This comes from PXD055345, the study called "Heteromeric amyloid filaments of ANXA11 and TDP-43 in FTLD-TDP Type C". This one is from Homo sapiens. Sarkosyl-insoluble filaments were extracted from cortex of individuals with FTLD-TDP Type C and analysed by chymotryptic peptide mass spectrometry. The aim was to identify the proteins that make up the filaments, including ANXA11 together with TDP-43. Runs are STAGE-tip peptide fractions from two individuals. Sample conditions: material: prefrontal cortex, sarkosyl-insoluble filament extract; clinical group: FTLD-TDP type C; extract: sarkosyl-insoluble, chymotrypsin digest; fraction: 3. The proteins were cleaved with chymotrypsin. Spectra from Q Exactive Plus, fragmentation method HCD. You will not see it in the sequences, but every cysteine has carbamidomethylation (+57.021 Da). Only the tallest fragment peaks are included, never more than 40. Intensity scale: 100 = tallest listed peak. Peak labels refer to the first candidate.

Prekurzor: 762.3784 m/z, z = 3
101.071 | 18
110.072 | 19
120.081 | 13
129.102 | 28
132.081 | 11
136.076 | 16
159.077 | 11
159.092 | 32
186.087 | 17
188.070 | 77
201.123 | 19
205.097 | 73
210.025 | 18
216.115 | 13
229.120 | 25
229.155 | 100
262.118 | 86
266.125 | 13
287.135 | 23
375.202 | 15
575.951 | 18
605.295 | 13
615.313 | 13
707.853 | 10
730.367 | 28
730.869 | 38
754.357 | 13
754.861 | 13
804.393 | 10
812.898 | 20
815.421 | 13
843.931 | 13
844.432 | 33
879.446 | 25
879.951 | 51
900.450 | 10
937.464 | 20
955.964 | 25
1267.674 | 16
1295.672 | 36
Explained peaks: 205.097 [y1 +W], 262.118 [y2 +G], 375.202 [y3 +I], 266.125 [b2 +HQ], 605.295 [b10(2+)], 812.898 [b14(2+)], 955.964 [b17(2+) +TGQ], 754.357 [b13-H2O(2+)], 804.393 [b14-NH3(2+)], 287.135 [internal-TGQ], 101.071 [imm Q], 110.072 [imm H], 159.092 [imm W], 754.861 [b13-H2O(2+) iso1]
Peptide: HQTKEEQSQITSQVTGQIGW
Estimated confidence: probable, 90%
Mods: none; Elemental formula: C97H153N29O35; Calculated mass: 2284.1084 Da; Intensity explained: 36%; Cleavages seen: 6 of 19; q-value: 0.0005; Protein's organism: Homo sapiens; Neutral mass: 2284.113 Da; Termini: one end was not made by the enzyme; Order not shown by the fragments: H1-Q2, T3-I10, T11-V14, T15-Q17